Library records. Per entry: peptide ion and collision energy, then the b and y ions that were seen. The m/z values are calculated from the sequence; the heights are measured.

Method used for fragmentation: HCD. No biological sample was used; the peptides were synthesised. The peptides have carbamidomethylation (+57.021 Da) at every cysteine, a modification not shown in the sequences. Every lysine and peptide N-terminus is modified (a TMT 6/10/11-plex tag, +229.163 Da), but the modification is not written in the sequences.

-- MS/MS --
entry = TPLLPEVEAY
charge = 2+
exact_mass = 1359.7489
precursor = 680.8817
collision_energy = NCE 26
    ProductMz    norm. int.    annotation
      182.081            90           y1+
      253.118            90           y2+
      331.218            30           b1+
      382.161            20           y3+
      481.229            10           y4+
      541.355            60           b3+
      654.439           999           b4+
      707.325            80           y6+
      880.534           420           b6+
      979.603           160           b7+
     1108.645           160           b8+
     1179.682            30           b9+

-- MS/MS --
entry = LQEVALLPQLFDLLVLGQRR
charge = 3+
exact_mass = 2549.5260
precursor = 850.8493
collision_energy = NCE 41
    ProductMz    norm. int.    annotation
      175.119           260           y1+
      315.196            20          y5++
      331.220            30           y2+
      343.254           190           b1+
      364.730            30          y6++
      421.272            30          y7++
      471.313           150           b2+
      477.814           250          y8++
      516.300            50           y4+
      600.355           509           b3+
      629.384            40           y5+
      665.404            20         y11++
      699.424           500           b4+
      728.453            40           y6+
      770.461           999           b5+
      777.959           100         y13++
      883.545           609           b6+
      954.621            60           y8+
      996.629           200           b7+
     1069.648            30           y9+
     1216.716            30          y10+

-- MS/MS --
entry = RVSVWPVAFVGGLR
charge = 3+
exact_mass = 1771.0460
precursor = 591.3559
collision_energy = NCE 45
    ProductMz    norm. int.    annotation
      175.119           709           y1+
      193.639           160          b1++
      243.174            30          b2++
      286.690           490          b3++
      288.203            50           y2+
      336.224           140          b4++
      345.224            50           y3+
      386.271           250           b1+
      402.246           440           y4+
      429.263           370          b5++
      477.790           490          b6++
      485.340            50           b2+
      501.314           340           y5+
      527.324           290          b7++
      562.843           170          b8++
      572.372           400           b3+
      648.383           420           y6+
      671.440           500           b4+
      719.420           999           y7+
      818.488           440           y8+
      857.519           280           b5+
      915.541           639           y9+
      954.572            20           b6+
     1053.641            40           b7+
     1101.620            40          y10+
     1124.678            60           b8+
     1271.746            30           b9+
     1287.721            20          y12+

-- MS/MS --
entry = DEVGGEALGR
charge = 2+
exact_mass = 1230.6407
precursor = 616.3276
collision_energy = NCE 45
    ProductMz    norm. int.    annotation
      175.119           999           y1+
      232.140           260           y2+
      345.197           709           b1+
      416.262           509           y4+
      474.240           779           b2+
      545.304           190           y5+
      573.308           300           b3+
      602.326           100           y6+
      630.330           270           b4+
      659.347           300           y7+
      687.351           480           b5+
      758.416           310           y8+
      816.394           919           b6+
      887.431           689           b7+

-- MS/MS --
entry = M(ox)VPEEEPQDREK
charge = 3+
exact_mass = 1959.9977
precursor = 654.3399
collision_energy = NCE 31
    ProductMz    norm. int.    annotation
      331.213           430          y3++
      376.276            70           y1+
      377.206           100           b1+
      388.727            20          y4++
      476.274           140           b2+
      501.283           999          y6++
      505.318            40           y2+
      565.804           440          y7++
      630.325           200          y8++
      661.419            20           y3+
      702.369            70           b4+
      728.851            20         b10++
      743.373           460         y10++
      792.907           150         y11++
      831.412           160           b5+
      960.455           260           b6+
     1300.593            90           b9+
     1485.738            10          y10+

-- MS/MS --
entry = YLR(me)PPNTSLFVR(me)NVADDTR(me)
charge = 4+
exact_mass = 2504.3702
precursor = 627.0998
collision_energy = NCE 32
    ProductMz    norm. int.    annotation
      189.135            30           y1+
      290.182           629           y2+
      338.721            20          b3++
      405.209            30           y3+
      568.005            20        b12+++
      591.273            20           y5+
      606.019            10        b13+++
      610.655            40        y16+++
      643.377            20          b9++
      690.342            10           y6+
      701.063           100        b16+++
      710.881            10         y12++
      716.911            40         b10++
      739.406           999        b17+++
      766.445            30         b11++
      773.088            20        b18+++
      804.385            20           y7+
      866.952            10         y15++
      915.479            10         y16++

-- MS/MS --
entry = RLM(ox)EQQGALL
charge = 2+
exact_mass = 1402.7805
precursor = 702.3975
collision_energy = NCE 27
    ProductMz    norm. int.    annotation
      132.102            20           y1+
      245.186           160           y2+
      316.223            10           y3+
      386.271            30           b1+
      452.250            20          b5++
      499.355            10           b2+
      501.303            20           y5+
      516.279            90          b6++
      544.790           120          b7++
      580.308           729          b8++
      629.362            50           y6+
      636.850           999          b9++
      775.433            20           b4+
      903.492            20           b5+
     1031.551            20           b6+
     1088.572            10           b7+
     1159.609            60           b8+

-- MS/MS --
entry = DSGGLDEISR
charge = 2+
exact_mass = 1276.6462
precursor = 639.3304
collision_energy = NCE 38
    ProductMz    norm. int.    annotation
      175.119           649           y1+
      262.151           120           y2+
      345.197           440           b1+
      375.235           400           y3+
      432.229           130           b2+
      489.251           110           b3+
      504.278           979           y4+
      546.272           270           b4+
      619.305            70           y5+
      659.356           250           b5+
      732.389            20           y6+
      774.383           999           b6+
      789.410            40           y7+
      846.432           110           y8+
      903.426           759           b7+
      933.464           500           y9+
     1016.510           130           b8+
     1103.542           100           b9+

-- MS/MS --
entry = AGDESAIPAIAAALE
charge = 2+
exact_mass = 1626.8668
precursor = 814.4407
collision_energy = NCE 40
    ProductMz    norm. int.    annotation
      148.060            60           y1+
      261.145            80           y2+
      301.207            20           b1+
      473.256           120           b3+
      474.256            10           y5+
      602.298            70           b4+
      689.330           170           b5+
      760.367           939           b6+
      873.452           999           b7+
      970.504            20           b8+
     1041.541           210           b9+
     1154.625            10          b10+